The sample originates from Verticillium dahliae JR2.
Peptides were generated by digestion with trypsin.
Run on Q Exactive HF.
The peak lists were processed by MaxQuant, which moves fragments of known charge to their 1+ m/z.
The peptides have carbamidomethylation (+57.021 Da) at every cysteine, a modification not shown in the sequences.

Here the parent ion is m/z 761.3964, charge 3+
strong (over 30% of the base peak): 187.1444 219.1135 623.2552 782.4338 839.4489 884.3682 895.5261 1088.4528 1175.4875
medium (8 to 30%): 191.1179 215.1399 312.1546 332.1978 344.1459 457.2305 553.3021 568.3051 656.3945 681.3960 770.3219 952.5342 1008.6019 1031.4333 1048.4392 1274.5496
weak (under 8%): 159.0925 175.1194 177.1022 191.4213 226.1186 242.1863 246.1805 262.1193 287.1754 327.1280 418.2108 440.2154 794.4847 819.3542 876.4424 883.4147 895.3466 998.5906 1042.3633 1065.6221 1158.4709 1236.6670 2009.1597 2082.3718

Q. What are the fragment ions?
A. 175.12: y1 +R | 623.26: y6 | 770.32: y7 +F | 884.37: y8 +N | 1031.43: y9 +F | 1088.45: y10 +G | 1175.49: y11 +S | 1274.55: y12 +V | 215.14: b2 +TI | 782.43: b7 | 895.53: b8 +I | 1008.60: b9 +L | 1158.47: y11-NH3 | 187.14: a2 | 242.19: internal IK | 262.12: internal FN | 327.13: internal PND | 440.22: internal PNDI

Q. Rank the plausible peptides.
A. TIIKPNDILVSGFNFGCGSSR
Assignment confidence: 90%

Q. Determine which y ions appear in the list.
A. y1, y6, y7, y8, y9, y10, y11 and y12.

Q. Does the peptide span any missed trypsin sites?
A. Zero missed sites.